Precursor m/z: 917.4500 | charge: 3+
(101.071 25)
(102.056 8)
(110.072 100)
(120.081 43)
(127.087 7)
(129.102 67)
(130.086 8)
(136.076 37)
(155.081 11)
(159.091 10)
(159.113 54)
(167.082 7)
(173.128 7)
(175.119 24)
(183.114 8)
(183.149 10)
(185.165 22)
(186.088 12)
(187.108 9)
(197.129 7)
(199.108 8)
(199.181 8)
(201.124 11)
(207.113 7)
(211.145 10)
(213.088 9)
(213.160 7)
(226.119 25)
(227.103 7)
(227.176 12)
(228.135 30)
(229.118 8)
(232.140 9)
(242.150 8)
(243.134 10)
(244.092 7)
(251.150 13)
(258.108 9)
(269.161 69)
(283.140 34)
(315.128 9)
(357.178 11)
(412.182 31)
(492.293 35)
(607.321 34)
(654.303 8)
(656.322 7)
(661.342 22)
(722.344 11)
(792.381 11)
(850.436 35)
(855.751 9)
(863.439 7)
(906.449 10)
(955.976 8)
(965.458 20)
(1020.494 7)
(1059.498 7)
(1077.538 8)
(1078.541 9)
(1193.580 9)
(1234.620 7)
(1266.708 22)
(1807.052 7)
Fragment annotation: 175.119 y1 +R; 232.140 y2 +G; 492.293 y4 +FL; 607.321 y5 +D; 722.344 y6 +D; 850.436 y7 +K; 965.458 y8 +D; 1078.541 y9 +L; 1193.580 y10 +D; 661.342 y11++ +K; 792.381 y13++ +FD; 906.449 y15++ +EV; 955.976 y16++ +V; 1020.494 y17++ +E; 187.108 b2 +SV; 159.113 a2; 283.140 internal-PGQ; 315.128 internal-GQE; 412.182 internal-PGQE; 101.071 imm Q; 102.056 imm E; 120.081 imm F
Best match: SVPGQELEVEVFDKDLDKDDFLGR [good, 90%]
Mass error: -6.0 ppm | Residues whose order the peaks leave open: S1-V2, P3-L7, E10-V11, F12-D13, F21-L22

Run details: The sample originates from Homo sapiens. Experimental condition: material: primary fibroblasts; treatment: interleukin 1-beta; extract: cytoplasmic fraction; method: Q Exactive, data-dependent, label-free. Fragmentation: HCD.